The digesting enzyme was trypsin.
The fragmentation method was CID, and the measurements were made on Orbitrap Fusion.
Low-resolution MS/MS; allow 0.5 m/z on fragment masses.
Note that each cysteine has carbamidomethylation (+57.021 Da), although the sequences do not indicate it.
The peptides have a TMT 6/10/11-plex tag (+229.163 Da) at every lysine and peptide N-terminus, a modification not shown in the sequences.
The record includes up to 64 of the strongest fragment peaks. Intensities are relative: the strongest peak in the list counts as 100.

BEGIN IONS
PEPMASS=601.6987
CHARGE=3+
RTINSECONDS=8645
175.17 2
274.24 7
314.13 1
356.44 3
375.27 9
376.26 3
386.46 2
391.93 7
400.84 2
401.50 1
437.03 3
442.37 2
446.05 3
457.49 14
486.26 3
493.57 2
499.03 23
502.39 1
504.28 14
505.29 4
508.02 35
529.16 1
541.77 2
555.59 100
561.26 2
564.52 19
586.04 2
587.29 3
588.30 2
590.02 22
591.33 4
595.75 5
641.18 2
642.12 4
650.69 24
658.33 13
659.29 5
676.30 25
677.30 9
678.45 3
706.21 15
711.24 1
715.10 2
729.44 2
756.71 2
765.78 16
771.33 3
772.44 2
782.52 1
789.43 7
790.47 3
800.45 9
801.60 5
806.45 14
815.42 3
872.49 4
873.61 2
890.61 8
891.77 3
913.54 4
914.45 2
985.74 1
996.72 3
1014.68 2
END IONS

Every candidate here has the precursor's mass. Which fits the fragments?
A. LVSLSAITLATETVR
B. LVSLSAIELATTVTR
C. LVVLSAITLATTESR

A.

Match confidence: very high, 99%
Interpreted peaks:
m/z 175.17: y1
m/z 274.24: y2
m/z 375.27: y3
m/z 376.26: y3 13C
m/z 457.49: b7^2+
m/z 486.26: y4-18
m/z 499.03: b8-18^2+
m/z 504.28: y4
m/z 505.29: y4 13C
m/z 508.02: b8^2+
m/z 555.59: b9-18^2+
m/z 564.52: b9^2+
m/z 587.29: y5-18
m/z 588.30: y5-18 13C
m/z 650.69: b11^2+
m/z 658.33: y6-18
m/z 676.30: y6
m/z 677.30: y6 13C
m/z 706.21: b12-18^2+
m/z 729.44: b5
m/z 765.78: b13^2+
m/z 789.43: y7
m/z 790.47: y7 13C
m/z 800.45: b6
m/z 801.60: b6 13C
m/z 806.45: b14-18^2+ or b14-17^2+
m/z 872.49: y8-18
m/z 873.61: y8-18 13C
m/z 890.61: y8
m/z 891.77: y8 13C
m/z 913.54: b7
m/z 914.45: b7 13C
m/z 1014.68: b8